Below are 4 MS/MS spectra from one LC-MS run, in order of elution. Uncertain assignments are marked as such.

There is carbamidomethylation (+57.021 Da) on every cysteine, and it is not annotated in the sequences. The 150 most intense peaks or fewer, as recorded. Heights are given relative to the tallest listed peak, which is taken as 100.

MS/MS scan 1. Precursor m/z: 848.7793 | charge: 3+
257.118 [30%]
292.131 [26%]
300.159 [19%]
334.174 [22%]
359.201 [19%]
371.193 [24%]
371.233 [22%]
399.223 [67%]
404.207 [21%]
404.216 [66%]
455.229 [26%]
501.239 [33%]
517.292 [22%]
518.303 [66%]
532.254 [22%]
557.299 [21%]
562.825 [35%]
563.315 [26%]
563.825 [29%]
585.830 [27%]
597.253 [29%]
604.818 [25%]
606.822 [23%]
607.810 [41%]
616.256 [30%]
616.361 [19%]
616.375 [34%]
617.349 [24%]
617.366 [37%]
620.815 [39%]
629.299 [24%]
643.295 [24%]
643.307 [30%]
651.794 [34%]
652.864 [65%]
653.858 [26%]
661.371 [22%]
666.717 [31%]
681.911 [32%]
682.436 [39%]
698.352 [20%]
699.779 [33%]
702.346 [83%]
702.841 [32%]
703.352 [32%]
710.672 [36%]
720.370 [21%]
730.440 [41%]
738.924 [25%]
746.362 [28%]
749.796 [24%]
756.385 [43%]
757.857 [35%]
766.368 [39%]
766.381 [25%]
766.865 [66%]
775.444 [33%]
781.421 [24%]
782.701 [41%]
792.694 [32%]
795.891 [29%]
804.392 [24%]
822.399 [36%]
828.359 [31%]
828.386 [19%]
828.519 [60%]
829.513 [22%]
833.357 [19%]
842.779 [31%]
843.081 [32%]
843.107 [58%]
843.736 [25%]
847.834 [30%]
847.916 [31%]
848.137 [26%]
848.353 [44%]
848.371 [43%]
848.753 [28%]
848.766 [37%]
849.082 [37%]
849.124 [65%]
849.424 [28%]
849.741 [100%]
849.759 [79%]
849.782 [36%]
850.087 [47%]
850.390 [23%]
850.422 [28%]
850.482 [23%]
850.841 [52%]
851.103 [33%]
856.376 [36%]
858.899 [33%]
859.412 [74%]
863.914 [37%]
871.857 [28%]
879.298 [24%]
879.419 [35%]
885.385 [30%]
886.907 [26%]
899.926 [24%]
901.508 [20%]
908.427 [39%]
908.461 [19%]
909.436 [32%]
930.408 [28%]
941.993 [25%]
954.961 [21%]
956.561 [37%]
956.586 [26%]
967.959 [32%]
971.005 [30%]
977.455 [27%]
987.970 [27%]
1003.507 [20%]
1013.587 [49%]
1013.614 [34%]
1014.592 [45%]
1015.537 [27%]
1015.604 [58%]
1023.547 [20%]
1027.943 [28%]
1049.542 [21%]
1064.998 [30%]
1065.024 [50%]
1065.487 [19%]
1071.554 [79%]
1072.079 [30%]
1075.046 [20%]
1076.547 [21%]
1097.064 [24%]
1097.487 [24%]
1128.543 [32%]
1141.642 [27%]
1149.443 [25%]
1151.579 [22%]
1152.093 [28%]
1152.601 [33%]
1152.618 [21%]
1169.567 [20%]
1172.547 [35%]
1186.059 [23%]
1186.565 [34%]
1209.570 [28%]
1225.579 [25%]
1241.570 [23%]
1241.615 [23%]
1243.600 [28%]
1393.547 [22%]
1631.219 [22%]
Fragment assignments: y3 +EQK at 404.216; y4 +I at 517.292; y5 +V at 616.375; y7 +VL at 828.519; y8 +Q at 956.586; y9 +G at 1013.587; y10 +Q at 1141.642; y11^2 +Y at 652.864; y21^2 at 1151.579; b4 at 455.229; b6 +ST at 643.307; b7 +I at 756.385; b12^2 at 620.815; b13^2 +Y at 702.346; b14^2 +Q at 766.368; b16^2 +GQ at 858.899; b17^2 +V at 908.461; y10-NH3^2 at 562.825; b14-NH3^2 at 757.857; b16-NH3^2 at 850.390; b17-NH3^2 at 899.926; precursor-H2O^3 at 842.779; precursor-NH3^3 at 843.107; int. GLY at 334.174; int. IEQ at 371.193; b13^2 M+1 at 702.841; b14^2 M+1 at 766.865; y9 M+1 at 1014.592
ID: NKPDSTIQDAGLYQGQVLVIEQK [near certain]
Mods: none; Elemental formula: C111H182N30O38; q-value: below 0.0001

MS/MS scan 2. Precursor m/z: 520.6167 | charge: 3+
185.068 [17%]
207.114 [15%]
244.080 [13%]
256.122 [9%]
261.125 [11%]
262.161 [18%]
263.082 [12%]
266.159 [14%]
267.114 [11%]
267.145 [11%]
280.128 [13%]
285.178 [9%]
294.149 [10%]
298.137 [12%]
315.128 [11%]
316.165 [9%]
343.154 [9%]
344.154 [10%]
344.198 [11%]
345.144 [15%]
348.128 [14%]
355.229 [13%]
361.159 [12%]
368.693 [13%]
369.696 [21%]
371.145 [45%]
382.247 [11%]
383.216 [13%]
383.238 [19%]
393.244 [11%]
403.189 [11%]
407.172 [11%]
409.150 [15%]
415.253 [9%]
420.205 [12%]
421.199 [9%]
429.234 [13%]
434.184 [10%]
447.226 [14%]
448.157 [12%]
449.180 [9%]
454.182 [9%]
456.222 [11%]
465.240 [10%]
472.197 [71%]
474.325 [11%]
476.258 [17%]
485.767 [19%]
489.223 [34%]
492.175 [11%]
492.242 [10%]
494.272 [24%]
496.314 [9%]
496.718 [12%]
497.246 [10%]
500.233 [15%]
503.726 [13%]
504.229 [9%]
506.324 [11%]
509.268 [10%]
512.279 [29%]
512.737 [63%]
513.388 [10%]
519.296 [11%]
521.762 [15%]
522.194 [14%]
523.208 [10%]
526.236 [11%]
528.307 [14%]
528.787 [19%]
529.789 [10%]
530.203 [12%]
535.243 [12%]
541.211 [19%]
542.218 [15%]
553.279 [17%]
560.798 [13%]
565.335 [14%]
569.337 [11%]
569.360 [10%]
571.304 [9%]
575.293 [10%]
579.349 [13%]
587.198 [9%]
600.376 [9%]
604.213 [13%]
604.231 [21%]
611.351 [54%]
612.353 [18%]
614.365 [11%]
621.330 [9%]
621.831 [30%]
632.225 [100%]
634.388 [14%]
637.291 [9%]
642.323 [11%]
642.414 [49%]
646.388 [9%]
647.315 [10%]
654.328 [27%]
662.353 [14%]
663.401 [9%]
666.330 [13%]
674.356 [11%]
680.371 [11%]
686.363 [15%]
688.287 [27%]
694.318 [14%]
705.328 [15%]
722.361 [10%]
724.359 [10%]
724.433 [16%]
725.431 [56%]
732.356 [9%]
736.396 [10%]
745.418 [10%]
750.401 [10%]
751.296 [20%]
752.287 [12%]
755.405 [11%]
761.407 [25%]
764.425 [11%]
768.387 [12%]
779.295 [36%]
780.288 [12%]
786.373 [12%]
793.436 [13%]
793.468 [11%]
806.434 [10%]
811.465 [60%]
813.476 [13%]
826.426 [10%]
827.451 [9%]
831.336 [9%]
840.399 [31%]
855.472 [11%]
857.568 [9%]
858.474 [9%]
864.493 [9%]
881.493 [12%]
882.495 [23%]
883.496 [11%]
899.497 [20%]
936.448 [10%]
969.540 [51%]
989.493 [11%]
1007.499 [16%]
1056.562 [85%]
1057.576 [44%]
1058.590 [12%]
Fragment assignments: y3 +VHK at 383.238; y4 +E at 512.279; y5 +V at 611.351; y6 +L at 724.433; y7 +S at 811.465; y8 +A at 882.495; y9 +S at 969.540; y10 +S at 1056.562; y10^2 at 528.787; y12^2 +SV at 621.831; y2-H2O at 266.159; y2-NH3 at 267.145; y4-H2O at 494.272; y8-H2O at 864.493; y9-H2O^2 at 476.258; y13-H2O^2 at 686.363; int. SLVE at 429.234; int. VEVH at 465.240; y5 M+1 at 612.353; y8 M+1 at 883.496
ID: GIFSVSSASLVEVHK [near certain]
Mods: none; Elemental formula: C70H114N18O22; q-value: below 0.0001

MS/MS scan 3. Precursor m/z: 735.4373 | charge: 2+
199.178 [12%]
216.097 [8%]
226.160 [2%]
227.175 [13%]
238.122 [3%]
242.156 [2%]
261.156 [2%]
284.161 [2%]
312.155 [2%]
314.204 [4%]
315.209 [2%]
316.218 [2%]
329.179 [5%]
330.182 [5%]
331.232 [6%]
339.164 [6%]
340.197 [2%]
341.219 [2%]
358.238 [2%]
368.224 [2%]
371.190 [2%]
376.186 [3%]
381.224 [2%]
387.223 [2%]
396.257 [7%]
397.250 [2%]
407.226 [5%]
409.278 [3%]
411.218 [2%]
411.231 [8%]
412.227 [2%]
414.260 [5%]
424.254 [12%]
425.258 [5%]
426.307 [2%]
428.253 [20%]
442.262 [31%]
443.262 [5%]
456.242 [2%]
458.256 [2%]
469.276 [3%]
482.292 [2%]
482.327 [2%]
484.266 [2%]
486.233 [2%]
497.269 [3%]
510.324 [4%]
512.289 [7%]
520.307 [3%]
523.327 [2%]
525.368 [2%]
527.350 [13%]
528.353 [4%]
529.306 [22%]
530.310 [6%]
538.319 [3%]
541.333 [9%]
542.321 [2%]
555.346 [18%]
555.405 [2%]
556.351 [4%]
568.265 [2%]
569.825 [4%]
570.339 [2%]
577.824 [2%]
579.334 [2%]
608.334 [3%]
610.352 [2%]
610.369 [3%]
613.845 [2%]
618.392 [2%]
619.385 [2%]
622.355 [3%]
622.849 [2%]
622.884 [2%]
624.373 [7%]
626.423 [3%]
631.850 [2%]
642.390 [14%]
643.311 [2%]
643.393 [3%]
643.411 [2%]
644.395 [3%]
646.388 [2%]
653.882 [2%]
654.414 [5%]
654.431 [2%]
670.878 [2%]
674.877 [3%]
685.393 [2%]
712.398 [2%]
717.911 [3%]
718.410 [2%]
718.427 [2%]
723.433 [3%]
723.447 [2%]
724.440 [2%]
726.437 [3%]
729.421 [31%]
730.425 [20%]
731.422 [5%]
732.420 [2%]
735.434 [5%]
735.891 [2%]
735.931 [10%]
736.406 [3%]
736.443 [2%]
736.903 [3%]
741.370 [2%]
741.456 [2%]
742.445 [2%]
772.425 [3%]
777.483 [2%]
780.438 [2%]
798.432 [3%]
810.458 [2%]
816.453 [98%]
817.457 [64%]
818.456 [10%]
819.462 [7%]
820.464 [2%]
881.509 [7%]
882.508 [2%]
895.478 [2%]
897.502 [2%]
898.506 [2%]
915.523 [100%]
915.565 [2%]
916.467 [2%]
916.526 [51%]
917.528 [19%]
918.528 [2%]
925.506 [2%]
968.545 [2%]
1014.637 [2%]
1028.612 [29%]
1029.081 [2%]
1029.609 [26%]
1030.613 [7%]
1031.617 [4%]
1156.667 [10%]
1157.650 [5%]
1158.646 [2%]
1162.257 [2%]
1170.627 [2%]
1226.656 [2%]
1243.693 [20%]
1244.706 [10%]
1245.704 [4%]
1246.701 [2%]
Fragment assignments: y4 at 428.253; y5 +T at 529.306; y6 +I at 642.390; y7 +S at 729.421; y8 +S at 816.453; y9 +V at 915.523; y10 +I at 1028.612; y11 +Q at 1156.667; y12 +S at 1243.693; y12^2 at 622.355; b2 +LI at 227.175; b3 +S at 314.204; b4 +Q at 442.262; b5 +I at 555.346; b6 +V at 654.414; b7 +S at 741.456; y3-NH3 at 340.197; y4-NH3 at 411.231; y6-H2O at 624.373; y7-NH3 at 712.398; y8-H2O at 798.432; y9-H2O at 897.502; y9-NH3 at 898.506; y11-H2O^2 at 569.825; y12-NH3 at 1226.656; y12-NH3^2 at 613.845; b4-H2O at 424.254; b5-NH3 at 538.319; b7-H2O at 723.447; b8-H2O at 810.458; a2 at 199.178; a5 at 527.350; a6 at 626.423; precursor-H2O^2 at 726.437; precursor^2 at 735.434; int. SQ at 216.097; int. ISQ at 329.179; int. QIV at 341.219; int. IVSS at 387.223; b3 M+1 at 315.209; b4-H2O M+1 at 425.258; b4 M+1 at 443.262; a5 M+1 at 528.353; y5 M+1 at 530.310; b5 M+1 at 556.351; y6 M+1 at 643.393; y7 M+1 at 730.425; y7 M+2 at 731.422; y7 M+3 at 732.420; y8 M+1 at 817.457; y8 M+2 at 818.456; y8 M+3 at 819.462; y9 M+1 at 916.526; y9 M+2 at 917.528; y9 M+3 at 918.528; y10 M+1 at 1029.609; y10 M+2 at 1030.613; y10 M+3 at 1031.617; y12 M+1 at 1244.706; y12 M+2 at 1245.704; y12 M+3 at 1246.701
ID: LISQIVSSITAS[-18.0106]LR [likely]; else LISQIVSSIT[-18.0106]ASLR [long shot]

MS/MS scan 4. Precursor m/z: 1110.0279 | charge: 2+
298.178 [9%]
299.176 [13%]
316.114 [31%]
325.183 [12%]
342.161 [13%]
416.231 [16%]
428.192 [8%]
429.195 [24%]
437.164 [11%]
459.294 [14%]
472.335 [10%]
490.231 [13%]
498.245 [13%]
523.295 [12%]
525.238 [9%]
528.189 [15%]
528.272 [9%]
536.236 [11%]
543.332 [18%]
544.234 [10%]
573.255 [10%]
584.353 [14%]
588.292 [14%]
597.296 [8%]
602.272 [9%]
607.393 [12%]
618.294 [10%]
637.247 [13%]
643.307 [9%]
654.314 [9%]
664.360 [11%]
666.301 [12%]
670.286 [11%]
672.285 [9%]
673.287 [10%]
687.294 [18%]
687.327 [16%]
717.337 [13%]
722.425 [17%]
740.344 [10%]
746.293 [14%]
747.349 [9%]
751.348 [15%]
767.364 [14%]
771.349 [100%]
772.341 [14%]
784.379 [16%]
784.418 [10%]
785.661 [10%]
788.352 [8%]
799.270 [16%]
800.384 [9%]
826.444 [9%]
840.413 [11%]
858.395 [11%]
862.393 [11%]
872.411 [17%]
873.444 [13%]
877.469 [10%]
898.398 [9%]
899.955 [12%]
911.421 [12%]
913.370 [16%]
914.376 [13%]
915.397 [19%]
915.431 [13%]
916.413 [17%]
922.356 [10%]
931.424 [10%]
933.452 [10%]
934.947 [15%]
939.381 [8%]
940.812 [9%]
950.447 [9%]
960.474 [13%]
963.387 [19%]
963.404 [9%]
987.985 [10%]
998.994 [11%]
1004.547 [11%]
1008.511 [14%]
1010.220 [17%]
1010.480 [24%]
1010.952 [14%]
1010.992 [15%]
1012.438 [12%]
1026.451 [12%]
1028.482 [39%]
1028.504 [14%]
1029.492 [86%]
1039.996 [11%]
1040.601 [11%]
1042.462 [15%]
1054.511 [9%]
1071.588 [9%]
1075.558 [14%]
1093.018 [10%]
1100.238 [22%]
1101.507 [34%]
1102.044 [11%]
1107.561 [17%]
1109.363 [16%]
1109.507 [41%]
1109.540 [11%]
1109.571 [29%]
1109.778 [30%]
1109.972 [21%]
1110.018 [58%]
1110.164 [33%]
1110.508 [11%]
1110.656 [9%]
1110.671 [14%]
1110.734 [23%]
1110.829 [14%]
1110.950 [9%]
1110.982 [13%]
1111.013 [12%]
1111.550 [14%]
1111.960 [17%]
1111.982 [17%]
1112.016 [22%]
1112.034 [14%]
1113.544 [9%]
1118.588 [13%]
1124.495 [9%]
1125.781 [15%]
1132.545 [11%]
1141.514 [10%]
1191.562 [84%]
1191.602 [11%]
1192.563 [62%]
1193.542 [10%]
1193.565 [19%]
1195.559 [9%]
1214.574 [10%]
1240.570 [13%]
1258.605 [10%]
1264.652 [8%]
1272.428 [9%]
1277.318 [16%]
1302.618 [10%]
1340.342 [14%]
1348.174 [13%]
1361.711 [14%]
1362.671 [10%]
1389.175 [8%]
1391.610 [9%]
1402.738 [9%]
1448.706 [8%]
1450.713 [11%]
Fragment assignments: y8 at 877.469; y11 +PGC at 1191.562; y14 +SGI at 1448.706; y19^2 at 987.985; b3 +DEA at 316.114; b4 +L at 429.195; b5 +D at 544.234; b6 +Q at 672.285; b7 +V at 771.349; b8 +S at 858.395; b9 +G at 915.397; b10 +I at 1028.482; b19^2 at 998.994; b10-H2O at 1010.480; b17-NH3^2 at 911.421; precursor-NH3^2 at 1101.507; precursor^2 at 1110.018; y11 M+1 at 1192.563; y11 M+2 at 1193.565
ID: DEALDQVSGIPGCIFVHASGF [near certain]
Mods: only the fixed ones; Elemental formula: C98H147N25O32S; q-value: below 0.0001

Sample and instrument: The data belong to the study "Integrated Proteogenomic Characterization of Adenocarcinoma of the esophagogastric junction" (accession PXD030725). Sampled organism(s): Homo sapiens. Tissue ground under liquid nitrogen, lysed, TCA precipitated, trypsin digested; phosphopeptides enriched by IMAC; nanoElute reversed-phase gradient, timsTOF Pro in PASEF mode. Sample details: material: esophagogastric junction tissue. The protease here was trypsin.